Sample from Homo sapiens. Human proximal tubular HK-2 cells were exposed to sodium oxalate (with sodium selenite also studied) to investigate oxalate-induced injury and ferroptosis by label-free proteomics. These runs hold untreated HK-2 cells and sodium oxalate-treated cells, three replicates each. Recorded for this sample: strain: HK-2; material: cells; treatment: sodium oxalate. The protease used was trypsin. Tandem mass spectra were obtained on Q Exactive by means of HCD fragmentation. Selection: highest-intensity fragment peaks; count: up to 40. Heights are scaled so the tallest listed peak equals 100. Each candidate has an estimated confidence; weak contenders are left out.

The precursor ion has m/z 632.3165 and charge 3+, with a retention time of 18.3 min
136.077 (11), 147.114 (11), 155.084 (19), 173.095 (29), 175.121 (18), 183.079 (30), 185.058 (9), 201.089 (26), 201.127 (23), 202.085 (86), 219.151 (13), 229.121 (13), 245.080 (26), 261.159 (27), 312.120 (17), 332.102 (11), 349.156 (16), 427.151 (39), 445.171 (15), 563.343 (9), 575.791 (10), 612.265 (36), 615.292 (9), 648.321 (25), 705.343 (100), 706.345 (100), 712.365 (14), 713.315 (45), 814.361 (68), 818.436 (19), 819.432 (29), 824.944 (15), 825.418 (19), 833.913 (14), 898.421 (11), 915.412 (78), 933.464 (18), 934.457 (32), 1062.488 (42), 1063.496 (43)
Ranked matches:
  VENEAEKDLQC(cam)HAPVR	very likely
Mods: carbamidomethylation on C11
Calculated monoisotopic mass: 1893.9003 Da
Mass error: +14.4 ppm
Intensity explained: 15%
Cleavages seen: 5 of 15
Protein's organism: Homo sapiens
Observed mass: 1893.928 Da
Order not shown by the fragments: N3-E4, A5-D8, L9-V15
Assignments: 175.12 [y(1)] | 201.13 [a(2)] | 229.12 [b(2)] | 712.37 [y(12)(2+)] | 833.91 [y(14)(2+)] | 898.42 [y(15)(2+)] | 915.41 [b(8)]